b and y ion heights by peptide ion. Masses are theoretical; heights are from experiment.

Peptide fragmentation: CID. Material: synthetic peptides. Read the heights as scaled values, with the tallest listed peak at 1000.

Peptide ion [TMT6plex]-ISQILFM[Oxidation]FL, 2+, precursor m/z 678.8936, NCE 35
mass=279.170, height=560 (y_2+)
mass=343.254, height=160 (b_1+)
mass=426.206, height=680 (y_3+)
mass=430.286, height=40 (b_2+)
mass=558.345, height=200 (b_3+)
mass=573.274, height=760 (y_4+)
mass=671.429, height=400 (b_4+)
mass=686.358, height=80 (y_5+)
mass=784.513, height=1000 (b_5+)
mass=799.442, height=120 (y_6+)
mass=931.581, height=960 (b_6+)
mass=1014.533, height=80 (y_8+)
mass=1078.617, height=1000 (b_7+)

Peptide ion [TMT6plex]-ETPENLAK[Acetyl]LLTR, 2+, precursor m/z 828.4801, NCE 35
mass=276.167, height=50 (y_2+)
mass=359.213, height=1000 (b_1+)
mass=372.242, height=70 (y_6++)
mass=389.251, height=100 (y_3+)
mass=460.260, height=860 (b_2+)
mass=485.806, height=60 (y_8++)
mass=502.335, height=170 (y_4+)
mass=557.313, height=30 (b_3+)
mass=577.816, height=50 (b_8++)
mass=598.854, height=50 (y_10++)
mass=649.377, height=50 (y_11++)
mass=672.440, height=150 (y_5+)
mass=686.356, height=300 (b_4+)
mass=741.424, height=90 (b_11++)
mass=743.477, height=220 (y_6+)
mass=800.399, height=260 (b_5+)
mass=856.561, height=120 (y_7+)
mass=913.483, height=210 (b_6+)
mass=970.604, height=330 (y_8+)
mass=984.520, height=310 (b_7+)
mass=1099.647, height=50 (y_9+)
mass=1154.625, height=240 (b_8+)
mass=1196.700, height=800 (y_10+)
mass=1267.710, height=100 (b_9+)
mass=1297.747, height=260 (y_11+)
mass=1380.794, height=50 (b_10+)
mass=1481.841, height=80 (b_11+)

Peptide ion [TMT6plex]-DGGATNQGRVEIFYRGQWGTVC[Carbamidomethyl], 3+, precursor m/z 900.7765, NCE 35
mass=278.117, height=10 (y_2+)
mass=345.197, height=180 (b_1+)
mass=402.219, height=30 (b_2+)
mass=459.240, height=50 (b_3+)
mass=530.277, height=140 (b_4+)
mass=543.778, height=170 (b_9++)
mass=593.312, height=40 (b_10++)
mass=622.265, height=40 (y_5+)
mass=631.325, height=60 (b_5+)
mass=637.293, height=10 (y_10++)
mass=657.834, height=420 (b_11++)
mass=693.835, height=50 (y_11++)
mass=714.376, height=180 (b_12++)
mass=745.368, height=130 (b_6+)
mass=750.324, height=60 (y_6+)
mass=758.356, height=20 (y_12++)
mass=787.910, height=200 (b_13++)
mass=807.345, height=60 (y_7+)
mass=869.442, height=220 (b_14++)
mass=873.426, height=140 (b_7+)
mass=885.941, height=260 (y_14++)
mass=914.452, height=50 (y_15++)
mass=930.448, height=70 (b_8+)
mass=947.492, height=150 (b_15++)
mass=963.447, height=50 (y_8+)
mass=976.003, height=80 (b_16++)
mass=978.481, height=60 (y_16++)
mass=1035.502, height=50 (y_17++)
mass=1040.032, height=60 (b_17++)
mass=1086.026, height=50 (y_18++)
mass=1086.549, height=30 (b_9+)
mass=1121.545, height=50 (y_19++)
mass=1126.510, height=90 (y_9+)
mass=1133.072, height=30 (b_18++)
mass=1150.055, height=80 (y_20++)
mass=1161.583, height=30 (b_19++)
mass=1178.566, height=1000 (y_21++)
mass=1185.617, height=30 (b_10+)
mass=1212.106, height=40 (b_20++)
mass=1261.641, height=60 (b_21++)
mass=1273.578, height=450 (y_10+)
mass=1314.660, height=10 (b_11+)
mass=1386.662, height=160 (y_11+)
mass=1515.705, height=50 (y_12+)
mass=1614.773, height=70 (y_13+)

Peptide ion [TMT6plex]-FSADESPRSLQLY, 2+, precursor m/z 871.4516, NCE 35
mass=377.239, height=100 (b_1+)
mass=423.224, height=10 (y_3+)
mass=464.271, height=110 (b_2+)
mass=535.308, height=60 (b_3+)
mass=536.308, height=10 (y_4+)
mass=546.788, height=20 (y_9++)
mass=560.285, height=80 (b_8++)
mass=603.801, height=30 (b_9++)
mass=604.301, height=30 (y_10++)
mass=623.340, height=20 (y_5+)
mass=639.820, height=30 (y_11++)
mass=650.335, height=1000 (b_4+)
mass=660.343, height=70 (b_10++)
mass=683.336, height=50 (y_12++)
mass=724.373, height=500 (b_11++)
mass=779.441, height=400 (y_6+)
mass=780.915, height=330 (b_12++)
mass=876.494, height=60 (y_7+)
mass=963.526, height=320 (y_8+)
mass=1092.568, height=780 (y_9+)
mass=1119.563, height=20 (b_8+)
mass=1206.595, height=10 (b_9+)
mass=1207.595, height=90 (y_10+)
mass=1278.632, height=80 (y_11+)
mass=1319.679, height=20 (b_10+)
mass=1365.664, height=200 (y_12+)
mass=1447.738, height=20 (b_11+)

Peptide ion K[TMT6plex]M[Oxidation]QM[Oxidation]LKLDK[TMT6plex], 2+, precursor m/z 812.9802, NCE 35
mass=376.276, height=1000 (y_1+)
mass=447.243, height=30 (b_5++)
mass=491.303, height=100 (y_2+)
mass=505.301, height=860 (b_2+)
mass=560.833, height=260 (y_7++)
mass=567.832, height=20 (b_7++)
mass=604.387, height=800 (y_3+)
mass=625.346, height=570 (b_8++)
mass=633.359, height=20 (b_3+)
mass=634.351, height=30 (y_8++)
mass=732.482, height=60 (y_4+)
mass=780.395, height=340 (b_4+)
mass=893.479, height=10 (b_5+)
mass=992.601, height=30 (y_6+)
mass=1021.574, height=500 (b_6+)
mass=1120.660, height=680 (y_7+)
mass=1249.685, height=610 (b_8+)
mass=1267.695, height=120 (y_8+)

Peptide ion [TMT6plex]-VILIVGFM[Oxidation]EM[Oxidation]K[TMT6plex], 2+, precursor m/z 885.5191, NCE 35
mass=329.239, height=222 (b_1+)
mass=376.276, height=444 (y_1+)
mass=442.323, height=333 (b_2+)
mass=523.311, height=111 (y_2+)
mass=555.407, height=667 (b_3+)
mass=668.491, height=889 (b_4+)
mass=767.559, height=1000 (b_5+)
mass=799.389, height=111 (y_4+)
mass=824.581, height=444 (b_6+)
mass=946.458, height=111 (y_5+)
mass=971.649, height=111 (b_7+)
mass=1003.479, height=556 (y_6+)
mass=1102.547, height=333 (y_7+)
mass=1215.631, height=222 (y_8+)
mass=1328.716, height=111 (y_9+)
mass=1394.762, height=111 (b_10+)

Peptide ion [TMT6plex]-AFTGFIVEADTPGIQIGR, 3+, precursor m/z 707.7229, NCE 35
mass=232.140, height=59 (y_2+)
mass=301.207, height=59 (b_1+)
mass=345.224, height=162 (y_3+)
mass=370.724, height=73 (y_7++)
mass=421.248, height=73 (y_8++)
mass=448.276, height=44 (b_2+)
mass=473.283, height=368 (y_4+)
mass=514.280, height=44 (y_10++)
mass=549.323, height=88 (b_3+)
mass=578.801, height=15 (y_11++)
mass=586.367, height=59 (y_5+)
mass=606.345, height=88 (b_4+)
mass=628.336, height=162 (y_12++)
mass=643.389, height=162 (y_6+)
mass=684.878, height=221 (y_13++)
mass=740.441, height=1000 (y_7+)
mass=753.413, height=162 (b_5+)
mass=758.412, height=44 (y_14++)
mass=786.923, height=44 (y_15++)
mass=837.446, height=59 (y_16++)
mass=841.489, height=176 (y_8+)
mass=866.497, height=368 (b_6+)
mass=910.981, height=29 (y_17++)
mass=956.516, height=235 (y_9+)
mass=965.566, height=323 (b_7+)
mass=1027.553, height=88 (y_10+)
mass=1094.608, height=88 (b_8+)
mass=1156.596, height=44 (y_11+)
mass=1165.646, height=59 (b_9+)
mass=1255.664, height=29 (y_12+)
mass=1280.672, height=73 (b_10+)
mass=1381.720, height=103 (b_11+)

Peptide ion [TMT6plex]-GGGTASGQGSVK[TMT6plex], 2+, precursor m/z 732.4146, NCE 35
mass=287.192, height=90 (b_1+)
mass=344.213, height=90 (b_2+)
mass=376.276, height=1000 (y_1+)
mass=401.235, height=70 (b_3+)
mass=402.742, height=10 (y_6++)
mass=475.344, height=320 (y_2+)
mass=481.777, height=10 (y_8++)
mass=502.282, height=200 (b_4+)
mass=532.301, height=60 (y_9++)
mass=560.812, height=80 (y_10++)
mass=562.376, height=190 (y_3+)
mass=573.319, height=260 (b_5+)
mass=619.398, height=530 (y_4+)
mass=660.351, height=530 (b_6+)
mass=717.373, height=380 (b_7+)
mass=747.456, height=140 (y_5+)
mass=804.478, height=490 (y_6+)
mass=845.431, height=370 (b_8+)
mass=891.510, height=510 (y_7+)
mass=902.453, height=250 (b_9+)
mass=962.547, height=240 (y_8+)
mass=989.485, height=480 (b_10+)
mass=1063.594, height=120 (y_9+)
mass=1088.553, height=530 (b_11+)
mass=1120.616, height=30 (y_10+)
mass=1177.637, height=20 (y_11+)

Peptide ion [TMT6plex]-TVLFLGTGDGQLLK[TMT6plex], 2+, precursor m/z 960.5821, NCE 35
mass=331.218, height=110 (b_1+)
mass=376.276, height=210 (y_1+)
mass=430.286, height=240 (b_2+)
mass=489.360, height=140 (y_2+)
mass=543.370, height=430 (b_3+)
mass=602.444, height=110 (y_3+)
mass=690.439, height=600 (b_4+)
mass=730.502, height=30 (y_4+)
mass=787.524, height=1000 (y_5+)
mass=803.523, height=550 (b_5+)
mass=860.544, height=220 (b_6+)
mass=902.551, height=90 (y_6+)
mass=961.592, height=20 (b_7+)
mass=1018.613, height=50 (b_8+)
mass=1060.620, height=170 (y_8+)
mass=1117.641, height=700 (y_9+)
mass=1133.640, height=630 (b_9+)
mass=1190.662, height=30 (b_10+)
mass=1230.725, height=350 (y_10+)
mass=1318.720, height=90 (b_11+)
mass=1377.794, height=320 (y_11+)
mass=1431.804, height=100 (b_12+)
mass=1490.878, height=190 (y_12+)
mass=1544.889, height=160 (b_13+)
mass=1589.946, height=70 (y_13+)

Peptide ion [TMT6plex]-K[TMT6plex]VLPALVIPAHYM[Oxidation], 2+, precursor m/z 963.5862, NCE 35
mass=329.117, height=42 (y_2+)
mass=466.175, height=85 (y_3+)
mass=515.773, height=14 (y_9++)
mass=537.213, height=14 (y_4+)
mass=540.881, height=99 (b_6++)
mass=587.428, height=70 (b_1+)
mass=590.415, height=197 (b_7++)
mass=634.265, height=408 (y_5+)
mass=646.957, height=239 (b_8++)
mass=686.497, height=85 (b_2+)
mass=695.484, height=28 (b_9++)
mass=731.002, height=85 (b_10++)
mass=747.349, height=99 (y_6+)
mass=799.581, height=479 (b_3+)
mass=846.418, height=42 (y_7+)
mass=881.063, height=408 (b_12++)
mass=896.633, height=28 (b_4+)
mass=967.670, height=28 (b_5+)
mass=1030.539, height=14 (y_9+)
mass=1080.755, height=99 (b_6+)
mass=1127.592, height=70 (y_10+)
mass=1179.823, height=296 (b_7+)
mass=1240.676, height=42 (y_11+)
mass=1292.907, height=1000 (b_8+)
mass=1339.744, height=28 (y_12+)
mass=1460.997, height=113 (b_10+)
mass=1598.056, height=28 (b_11+)

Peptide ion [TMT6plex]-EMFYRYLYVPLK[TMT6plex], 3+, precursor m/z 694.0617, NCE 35
mass=343.244, height=154 (y_4++)
mass=359.213, height=77 (b_1+)
mass=376.276, height=461 (y_1+)
mass=478.747, height=231 (b_5++)
mass=489.360, height=77 (y_2+)
mass=490.253, height=77 (b_2+)
mass=560.278, height=154 (b_6++)
mass=586.413, height=1000 (y_3+)
mass=616.820, height=231 (b_7++)
mass=637.322, height=154 (b_3+)
mass=685.481, height=231 (y_4+)
mass=698.352, height=308 (b_8++)
mass=722.432, height=77 (y_9++)
mass=747.886, height=539 (b_9++)
mass=795.966, height=154 (y_10++)
mass=800.385, height=231 (b_4+)
mass=848.544, height=77 (y_5+)
mass=852.955, height=154 (b_11++)
mass=861.486, height=308 (y_11++)
mass=961.628, height=846 (y_6+)
mass=1232.634, height=77 (b_7+)

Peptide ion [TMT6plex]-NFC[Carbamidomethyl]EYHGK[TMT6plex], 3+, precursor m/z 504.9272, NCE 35
mass=285.682, height=360 (y_3++)
mass=344.213, height=30 (b_1+)
mass=367.213, height=170 (y_4++)
mass=376.276, height=130 (y_1+)
mass=431.735, height=20 (y_5++)
mass=433.297, height=1000 (y_2+)
mass=491.282, height=90 (b_2+)
mass=540.742, height=180 (b_6++)
mass=569.253, height=60 (b_7++)
mass=570.356, height=280 (y_3+)
mass=585.284, height=20 (y_7++)
mass=651.312, height=50 (b_3+)
mass=733.419, height=40 (y_4+)
mass=780.355, height=410 (b_4+)
mass=943.418, height=320 (b_5+)

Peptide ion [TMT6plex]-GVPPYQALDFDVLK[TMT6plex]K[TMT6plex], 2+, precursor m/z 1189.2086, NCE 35
mass=376.276, height=30 (y_1+)
mass=386.260, height=110 (b_2+)
mass=733.534, height=70 (y_2+)
mass=743.429, height=30 (b_5+)
mass=846.618, height=60 (y_3+)
mass=871.488, height=70 (b_6+)
mass=899.529, height=30 (y_11++)
mass=942.525, height=40 (b_7+)
mass=945.686, height=310 (y_4+)
mass=948.056, height=50 (y_12++)
mass=996.582, height=1000 (y_13++)
mass=1001.574, height=90 (b_14++)
mass=1046.116, height=50 (y_14++)
mass=1055.609, height=70 (b_8+)
mass=1060.713, height=70 (y_5+)
mass=1170.636, height=260 (b_9+)
mass=1207.781, height=330 (y_6+)
mass=1317.704, height=30 (b_10+)
mass=1322.808, height=100 (y_7+)
mass=1432.731, height=250 (b_11+)
mass=1435.892, height=70 (y_8+)
mass=1506.930, height=110 (y_9+)
mass=1531.799, height=50 (b_12+)
mass=1634.988, height=40 (y_10+)
mass=1644.883, height=50 (b_13+)
mass=1798.052, height=20 (y_11+)
mass=1895.104, height=50 (y_12+)
mass=1992.157, height=400 (y_13+)

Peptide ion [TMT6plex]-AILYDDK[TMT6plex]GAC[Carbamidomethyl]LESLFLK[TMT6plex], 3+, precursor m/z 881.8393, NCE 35
mass=301.207, height=80 (b_1+)
mass=376.276, height=190 (y_1+)
mass=414.291, height=110 (b_2+)
mass=489.360, height=120 (y_2+)
mass=527.375, height=110 (b_3+)
mass=619.854, height=20 (y_8++)
mass=636.428, height=220 (y_3+)
mass=639.379, height=90 (b_7++)
mass=655.373, height=10 (y_9++)
mass=667.890, height=70 (b_8++)
mass=683.884, height=20 (y_10++)
mass=690.439, height=90 (b_4+)
mass=703.408, height=160 (b_9++)
mass=749.512, height=120 (y_4+)
mass=783.424, height=240 (b_10++)
mass=805.466, height=390 (b_5+)
mass=836.544, height=260 (y_5+)
mass=839.966, height=140 (b_11++)
mass=862.513, height=880 (y_11++)
mass=904.487, height=350 (b_12++)
mass=920.493, height=1000 (b_6+)
mass=948.003, height=150 (b_13++)
mass=965.587, height=130 (y_6+)
mass=977.540, height=100 (y_13++)
mass=1004.545, height=180 (b_14++)
mass=1059.071, height=210 (y_14++)
mass=1078.079, height=130 (b_15++)
mass=1078.671, height=240 (y_7+)
mass=1115.613, height=230 (y_15++)
mass=1134.621, height=130 (b_16++)
mass=1172.155, height=170 (y_16++)
mass=1238.702, height=80 (y_8+)
mass=1277.751, height=20 (b_7+)
mass=1309.739, height=30 (y_9+)
mass=1334.772, height=10 (b_8+)
mass=1366.760, height=60 (y_10+)
mass=1405.809, height=30 (b_9+)